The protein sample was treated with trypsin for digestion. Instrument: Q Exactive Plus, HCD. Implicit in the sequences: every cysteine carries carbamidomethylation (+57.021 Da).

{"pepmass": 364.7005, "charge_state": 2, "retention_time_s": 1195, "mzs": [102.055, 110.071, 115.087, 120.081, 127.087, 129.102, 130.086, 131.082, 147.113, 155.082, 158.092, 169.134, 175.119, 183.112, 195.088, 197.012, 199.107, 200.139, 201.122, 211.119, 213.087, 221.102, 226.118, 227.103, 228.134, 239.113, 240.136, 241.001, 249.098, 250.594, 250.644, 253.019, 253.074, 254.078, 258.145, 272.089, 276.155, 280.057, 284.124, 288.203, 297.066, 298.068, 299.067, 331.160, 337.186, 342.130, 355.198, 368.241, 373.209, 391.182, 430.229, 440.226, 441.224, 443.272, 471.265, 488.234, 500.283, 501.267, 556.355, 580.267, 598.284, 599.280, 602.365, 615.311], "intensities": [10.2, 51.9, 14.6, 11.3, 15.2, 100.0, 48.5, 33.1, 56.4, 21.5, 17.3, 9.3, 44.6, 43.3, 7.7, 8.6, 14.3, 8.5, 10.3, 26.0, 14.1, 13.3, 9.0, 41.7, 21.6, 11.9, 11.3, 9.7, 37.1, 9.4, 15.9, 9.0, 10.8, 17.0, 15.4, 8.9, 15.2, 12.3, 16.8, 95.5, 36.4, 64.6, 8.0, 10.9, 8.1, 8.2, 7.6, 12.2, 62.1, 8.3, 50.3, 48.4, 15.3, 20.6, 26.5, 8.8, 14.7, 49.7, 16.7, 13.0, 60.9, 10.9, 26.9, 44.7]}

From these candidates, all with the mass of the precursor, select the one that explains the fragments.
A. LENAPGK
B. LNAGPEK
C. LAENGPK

Choice B, LNAGPEK.

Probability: 99%
Annotation:
y1: 147.113
y2: 276.155
y3: 373.209
y4: 430.229
y5: 501.267
y6: 615.311
b2: 228.134
y1-18: 129.102
y1-17: 130.086
y2-18: 258.145
y3-18: 355.198
y6-17: 598.284
a2: 200.139
internal AGP: 226.118
internal GPE: 284.124
Imm-E: 102.055